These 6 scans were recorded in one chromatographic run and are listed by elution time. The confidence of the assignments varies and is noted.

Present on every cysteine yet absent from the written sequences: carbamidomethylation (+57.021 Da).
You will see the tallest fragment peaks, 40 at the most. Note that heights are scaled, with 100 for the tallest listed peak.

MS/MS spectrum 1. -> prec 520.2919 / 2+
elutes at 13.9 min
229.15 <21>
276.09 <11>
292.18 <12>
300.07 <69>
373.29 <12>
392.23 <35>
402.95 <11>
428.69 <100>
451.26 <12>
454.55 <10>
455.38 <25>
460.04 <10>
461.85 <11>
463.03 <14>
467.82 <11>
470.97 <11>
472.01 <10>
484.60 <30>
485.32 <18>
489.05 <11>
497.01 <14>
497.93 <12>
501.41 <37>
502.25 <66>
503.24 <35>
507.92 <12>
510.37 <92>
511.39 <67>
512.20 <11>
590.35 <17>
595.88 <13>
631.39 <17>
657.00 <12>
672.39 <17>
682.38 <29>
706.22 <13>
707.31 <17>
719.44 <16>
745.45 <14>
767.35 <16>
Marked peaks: nothing assigned
Candidate: unidentified
Precursor neutral mass: 1038.569 Da

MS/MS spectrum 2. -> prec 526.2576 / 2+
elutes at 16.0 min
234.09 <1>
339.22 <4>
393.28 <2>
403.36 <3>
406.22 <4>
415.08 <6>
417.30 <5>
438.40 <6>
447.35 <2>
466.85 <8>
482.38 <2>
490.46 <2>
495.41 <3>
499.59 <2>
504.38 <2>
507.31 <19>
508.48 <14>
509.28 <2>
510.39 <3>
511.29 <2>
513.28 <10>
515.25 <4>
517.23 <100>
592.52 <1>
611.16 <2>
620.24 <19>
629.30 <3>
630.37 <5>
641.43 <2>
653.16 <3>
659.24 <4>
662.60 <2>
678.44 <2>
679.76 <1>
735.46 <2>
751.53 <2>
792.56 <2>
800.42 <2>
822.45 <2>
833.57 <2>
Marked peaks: prec-H2O^2 at 517.23 | y5 at 507.31 | y6 at 620.24 | b4-NH3 at 415.08 | y4 at 406.22 | b6-NH3 at 629.30 | y8 at 822.45 | y7 at 751.53
Candidate: QTAMLTGDSK
Probability correct: 0.95
Alternative assignments: none
Error: -0.9 ppm; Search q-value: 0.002; Precursor neutral mass: 1050.501 Da; Stretches of unproven order: Q1-T2, G7-K10

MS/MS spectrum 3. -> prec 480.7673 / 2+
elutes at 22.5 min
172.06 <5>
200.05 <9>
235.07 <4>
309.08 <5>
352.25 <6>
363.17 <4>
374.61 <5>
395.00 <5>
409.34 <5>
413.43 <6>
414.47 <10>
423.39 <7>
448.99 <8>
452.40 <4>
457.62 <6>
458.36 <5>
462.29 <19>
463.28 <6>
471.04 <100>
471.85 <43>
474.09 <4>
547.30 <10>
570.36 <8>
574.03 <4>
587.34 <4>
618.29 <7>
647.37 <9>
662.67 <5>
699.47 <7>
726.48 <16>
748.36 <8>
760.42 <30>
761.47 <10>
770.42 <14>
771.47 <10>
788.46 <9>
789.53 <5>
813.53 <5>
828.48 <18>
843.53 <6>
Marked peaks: nothing assigned
Candidate: unassigned
Precursor neutral mass: 959.520 Da

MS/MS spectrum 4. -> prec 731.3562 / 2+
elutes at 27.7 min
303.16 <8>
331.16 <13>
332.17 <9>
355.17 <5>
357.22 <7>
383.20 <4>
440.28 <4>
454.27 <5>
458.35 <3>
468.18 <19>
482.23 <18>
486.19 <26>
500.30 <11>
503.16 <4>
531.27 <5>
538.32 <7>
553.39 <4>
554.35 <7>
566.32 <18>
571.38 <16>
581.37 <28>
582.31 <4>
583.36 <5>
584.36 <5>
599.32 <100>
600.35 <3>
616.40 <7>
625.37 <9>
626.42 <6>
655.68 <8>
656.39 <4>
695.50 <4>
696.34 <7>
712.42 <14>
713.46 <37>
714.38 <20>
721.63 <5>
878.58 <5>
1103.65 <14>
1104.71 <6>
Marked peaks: nothing assigned
Candidate: no peptide assigned
Precursor neutral mass: 1460.698 Da

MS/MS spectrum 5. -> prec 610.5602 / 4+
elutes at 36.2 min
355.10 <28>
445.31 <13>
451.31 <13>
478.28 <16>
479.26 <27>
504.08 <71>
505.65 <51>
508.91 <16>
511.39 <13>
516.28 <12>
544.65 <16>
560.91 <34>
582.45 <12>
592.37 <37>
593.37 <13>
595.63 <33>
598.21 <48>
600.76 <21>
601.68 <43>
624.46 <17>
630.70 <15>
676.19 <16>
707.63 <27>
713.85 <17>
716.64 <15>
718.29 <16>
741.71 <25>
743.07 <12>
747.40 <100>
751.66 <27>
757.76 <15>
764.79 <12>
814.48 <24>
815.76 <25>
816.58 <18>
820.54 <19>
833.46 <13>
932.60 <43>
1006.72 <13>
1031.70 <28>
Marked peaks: nothing assigned
Candidate: unassigned
Precursor neutral mass: 2438.212 Da

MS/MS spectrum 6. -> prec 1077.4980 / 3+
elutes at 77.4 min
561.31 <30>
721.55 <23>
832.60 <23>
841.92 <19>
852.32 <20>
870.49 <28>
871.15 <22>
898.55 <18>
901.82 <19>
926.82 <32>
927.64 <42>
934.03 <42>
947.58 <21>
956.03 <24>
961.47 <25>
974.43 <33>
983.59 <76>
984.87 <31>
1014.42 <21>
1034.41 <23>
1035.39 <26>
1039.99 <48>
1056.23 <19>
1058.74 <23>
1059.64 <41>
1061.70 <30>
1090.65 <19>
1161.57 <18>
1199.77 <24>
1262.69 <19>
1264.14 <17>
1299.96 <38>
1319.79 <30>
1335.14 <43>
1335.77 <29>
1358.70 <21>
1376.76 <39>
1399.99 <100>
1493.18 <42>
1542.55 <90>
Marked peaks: nothing assigned
Candidate: unknown
Precursor neutral mass: 3229.472 Da

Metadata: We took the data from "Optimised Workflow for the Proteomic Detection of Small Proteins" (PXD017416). Species of origin: Bacillus subtilis subsp. subtilis str. 168. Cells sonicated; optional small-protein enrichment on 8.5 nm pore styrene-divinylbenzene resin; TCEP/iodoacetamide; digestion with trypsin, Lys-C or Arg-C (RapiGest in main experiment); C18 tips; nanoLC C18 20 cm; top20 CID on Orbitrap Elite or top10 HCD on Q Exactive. The sample: strain: 168 trp+; material: cells (intracellular proteins); extract: Lys-C digest; method: LTQ Orbitrap Elite, CID. The proteins were cleaved with trypsin. Spectra were acquired by CID fragmentation. Fragment tolerance: 0.5 m/z.